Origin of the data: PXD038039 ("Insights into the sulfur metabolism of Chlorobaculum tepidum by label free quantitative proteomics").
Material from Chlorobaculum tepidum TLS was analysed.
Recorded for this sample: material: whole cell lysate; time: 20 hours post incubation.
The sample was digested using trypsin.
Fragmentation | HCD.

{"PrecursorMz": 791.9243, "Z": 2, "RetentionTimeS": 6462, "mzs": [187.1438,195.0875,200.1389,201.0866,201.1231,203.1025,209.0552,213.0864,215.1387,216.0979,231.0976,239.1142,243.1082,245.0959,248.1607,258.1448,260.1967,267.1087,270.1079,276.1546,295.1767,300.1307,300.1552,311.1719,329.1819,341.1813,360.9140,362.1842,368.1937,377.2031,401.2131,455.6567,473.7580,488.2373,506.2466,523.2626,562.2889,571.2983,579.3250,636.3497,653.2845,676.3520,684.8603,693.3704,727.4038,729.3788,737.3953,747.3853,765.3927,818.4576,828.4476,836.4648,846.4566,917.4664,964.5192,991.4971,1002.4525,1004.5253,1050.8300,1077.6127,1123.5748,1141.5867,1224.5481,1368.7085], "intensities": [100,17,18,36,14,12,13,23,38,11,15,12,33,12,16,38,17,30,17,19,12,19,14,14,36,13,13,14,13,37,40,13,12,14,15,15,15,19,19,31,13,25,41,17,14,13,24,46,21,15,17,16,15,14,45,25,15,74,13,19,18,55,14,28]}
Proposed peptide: TIGGIHGTVAGIETEK
Certainty: almost certain, 99%
Other possibilities: none close
Modified residues: none; Elemental formula: C68H115N19O24; Calculated monoisotopic mass: 1581.8362 Da; Precursor mass error: -1.4 ppm; Explained intensity: 65%; Source protein: Sec translocon accessory complex subunit YajC (CT0065, Q8KGA3); Protein's organism: Chlorobaculum tepidum; Neutral mass: 1581.834 Da; Cleavage: one end was not made by the enzyme; Stretches of unproven order: T1-I2, E15-K16
Ion assignments: 187.1438 = a_2, 195.0875 = int HG, 201.1231 = int TV, 203.1025 = int ET-CO, 213.0864 = int ET-H2O, 215.1387 = b_2, 231.0976 = int ET, 258.1448 = y_2-H2O, 276.1546 = y_2, 300.1552 = int GIE, 311.1719 = b_4-H2O, 329.1819 = b_4, 377.2031 = y_3, 473.7580 = b_11-H2O²⁺, 488.2373 = y_4-H2O, 506.2466 = y_4, 562.2889 = y_11-H2O²⁺, 571.2983 = y_11²⁺, 579.3250 = b_6, 636.3497 = b_7, 676.3520 = y_6, 684.8603 = y_14²⁺, 729.3788 = y_7-H2O, 737.3953 = b_8, 747.3853 = y_7, 818.4576 = b_9-H2O, 828.4476 = y_8-H2O, 836.4648 = b_9, 846.4566 = y_8, 964.5192 = b_11, 1004.5253 = y_10, 1077.6127 = b_12, 1123.5748 = y_11-H2O, 1141.5867 = y_11, 1368.7085 = y_14